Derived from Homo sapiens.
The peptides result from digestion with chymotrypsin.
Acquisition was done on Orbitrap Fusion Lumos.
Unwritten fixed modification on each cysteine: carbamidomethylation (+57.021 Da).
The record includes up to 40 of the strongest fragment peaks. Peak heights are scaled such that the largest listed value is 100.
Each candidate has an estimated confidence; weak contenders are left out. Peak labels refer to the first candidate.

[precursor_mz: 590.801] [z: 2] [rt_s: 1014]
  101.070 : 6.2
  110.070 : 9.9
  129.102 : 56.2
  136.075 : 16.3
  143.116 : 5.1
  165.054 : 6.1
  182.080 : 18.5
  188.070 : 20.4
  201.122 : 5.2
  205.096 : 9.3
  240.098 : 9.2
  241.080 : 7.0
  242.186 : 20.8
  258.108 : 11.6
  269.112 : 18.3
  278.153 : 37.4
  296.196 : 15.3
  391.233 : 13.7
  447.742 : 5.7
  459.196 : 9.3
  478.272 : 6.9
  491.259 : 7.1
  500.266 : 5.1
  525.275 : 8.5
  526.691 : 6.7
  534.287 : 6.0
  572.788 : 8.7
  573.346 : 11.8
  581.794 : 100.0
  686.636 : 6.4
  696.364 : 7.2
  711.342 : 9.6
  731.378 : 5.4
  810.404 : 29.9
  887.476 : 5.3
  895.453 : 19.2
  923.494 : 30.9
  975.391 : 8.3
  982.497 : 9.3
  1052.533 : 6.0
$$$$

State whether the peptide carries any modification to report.
No, none.

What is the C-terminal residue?
Tyrosine, symbol Y.

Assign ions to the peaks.
182.08 -> y1, 269.11 -> y2, 696.36 -> y6, 810.40 -> y7, 923.49 -> y8, 1052.53 -> y9, 258.11 -> b2, 500.27 -> b9^2, 240.10 -> b2-18, 241.08 -> b2-17, 711.34 -> b6-17, 895.45 -> b8-17, 447.74 -> b8-18^2, 982.50 -> b9-17, 491.26 -> b9-18^2, 101.07 -> a1, 581.79 -> prec-18^2, 136.08 -> imm(Y)

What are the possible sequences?
QELNSRLASY
Match confidence: almost certain, 99%
Alternative assignments: none found

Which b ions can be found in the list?
b2 and b9.

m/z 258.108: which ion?
The peak at m/z 258.108 is assigned to b2, which represents the first 2 residues (QE), charge 1+.

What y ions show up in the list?
y1, y2, y6, y7, y8 and y9.